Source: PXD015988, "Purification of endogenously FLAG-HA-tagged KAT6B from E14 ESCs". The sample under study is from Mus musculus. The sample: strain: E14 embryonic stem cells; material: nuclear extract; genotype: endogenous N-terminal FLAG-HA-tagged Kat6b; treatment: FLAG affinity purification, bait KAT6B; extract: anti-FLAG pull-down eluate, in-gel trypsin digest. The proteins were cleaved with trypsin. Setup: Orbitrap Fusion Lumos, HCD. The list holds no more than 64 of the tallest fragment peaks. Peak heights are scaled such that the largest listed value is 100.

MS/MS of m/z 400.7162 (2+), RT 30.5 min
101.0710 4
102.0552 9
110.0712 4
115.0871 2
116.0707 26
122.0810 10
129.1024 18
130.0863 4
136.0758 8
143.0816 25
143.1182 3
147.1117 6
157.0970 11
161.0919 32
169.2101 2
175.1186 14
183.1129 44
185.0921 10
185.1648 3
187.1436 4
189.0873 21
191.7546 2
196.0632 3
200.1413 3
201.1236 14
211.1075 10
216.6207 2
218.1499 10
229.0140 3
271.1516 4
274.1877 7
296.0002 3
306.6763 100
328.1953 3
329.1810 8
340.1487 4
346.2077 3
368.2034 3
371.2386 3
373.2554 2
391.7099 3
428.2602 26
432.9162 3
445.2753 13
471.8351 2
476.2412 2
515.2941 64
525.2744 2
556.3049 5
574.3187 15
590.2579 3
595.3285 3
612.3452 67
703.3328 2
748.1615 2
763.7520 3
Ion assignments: y1 +R 175.12; y2 +V 274.19; y3 +P 371.24; y4 +G 428.26; y5 +S 515.29; y6 +P 612.35; y6²⁺ 306.68; b2 +ST 189.09; a2 161.09; p-H2O²⁺ 391.71; internal PS-CO 157.10; internal PS 185.09
Top hit: STPSGPVR (very high, 99%)
Modified residues: none; Precursor error: -1.2 ppm; Intensity explained: 54%